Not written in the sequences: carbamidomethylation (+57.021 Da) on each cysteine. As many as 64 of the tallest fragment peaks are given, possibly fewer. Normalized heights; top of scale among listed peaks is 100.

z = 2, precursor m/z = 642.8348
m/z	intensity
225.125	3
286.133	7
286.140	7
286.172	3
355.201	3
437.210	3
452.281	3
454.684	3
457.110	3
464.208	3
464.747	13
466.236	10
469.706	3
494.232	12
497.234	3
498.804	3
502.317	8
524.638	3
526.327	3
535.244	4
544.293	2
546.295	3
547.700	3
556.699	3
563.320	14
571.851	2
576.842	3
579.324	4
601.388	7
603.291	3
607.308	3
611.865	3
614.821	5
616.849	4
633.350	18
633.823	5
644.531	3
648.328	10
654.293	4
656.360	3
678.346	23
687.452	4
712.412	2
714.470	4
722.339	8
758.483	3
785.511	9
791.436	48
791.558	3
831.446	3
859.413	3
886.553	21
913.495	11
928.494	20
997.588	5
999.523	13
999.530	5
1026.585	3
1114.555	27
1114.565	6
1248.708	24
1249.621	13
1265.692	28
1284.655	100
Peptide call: GLDAHLDQIFR 99%
Modifications: none; Molecular formula: C57H89N17O17; Calculated monoisotopic mass: 1283.6622 Da; Intensity explained: 49%; From protein: Spectrin beta chain (SPTB, F1MKE9); Position in protein: 688-698; Measured neutral mass: 1283.655 Da
Ion assignments: 286.140 [b3]; 437.210 [internal-LDAH]; 464.747 [y7²⁺]; 466.236 [a5]; 494.232 [b5]; 546.295 [y4-NH3]; 563.320 [y4]; 579.324 [a6]; 607.308 [b6]; 633.823 [precursor-H2O²⁺]; 678.346 [y5]; 722.339 [b7]; 791.436 [y6]; 928.494 [y7]; 999.530 [y8]; 1114.565 [y9]; 1284.655 [precursor]

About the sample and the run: The sample was prepared from Bos taurus. The proteins underwent trypsin digestion. The mass spectrometer used for acquisition was timsTOF Pro.